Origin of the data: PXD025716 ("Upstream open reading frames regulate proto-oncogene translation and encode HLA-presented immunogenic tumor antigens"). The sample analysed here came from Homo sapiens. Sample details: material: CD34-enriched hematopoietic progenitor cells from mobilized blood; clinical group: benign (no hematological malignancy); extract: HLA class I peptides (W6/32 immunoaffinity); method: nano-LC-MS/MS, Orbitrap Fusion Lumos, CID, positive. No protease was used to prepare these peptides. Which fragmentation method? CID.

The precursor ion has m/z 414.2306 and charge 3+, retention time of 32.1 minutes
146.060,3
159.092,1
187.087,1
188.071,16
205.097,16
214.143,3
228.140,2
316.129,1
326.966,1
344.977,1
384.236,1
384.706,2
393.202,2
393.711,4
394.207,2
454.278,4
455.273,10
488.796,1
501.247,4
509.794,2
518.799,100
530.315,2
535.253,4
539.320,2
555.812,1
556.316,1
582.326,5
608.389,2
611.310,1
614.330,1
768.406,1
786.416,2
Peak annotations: y1 205.097 | y7 786.416 | y7(2+) 393.711 | b3 384.236 | b4 455.273 | b4(2+) 228.140 | b9(2+) 454.278 | b10(2+) 518.799 | y1-H2O 187.087 | y2-H2O 316.129 | y5-H2O 614.330 | y7-H2O 768.406 | y7-H2O(2+) 384.706 | b10-H2O(2+) 509.794 | int(PGKGLE) 582.326 | W immonium 159.092
Match: VRQAPGKGLEW
Match confidence: very likely, 90%
Other possibilities: nothing close
Modifications: none | Elemental formula: C56H89N17O15 | Calculated mass: 1239.6724 Da | Precursor error: -2.0 ppm | Matched intensity: 77% | Bond coverage: 4 of 10 | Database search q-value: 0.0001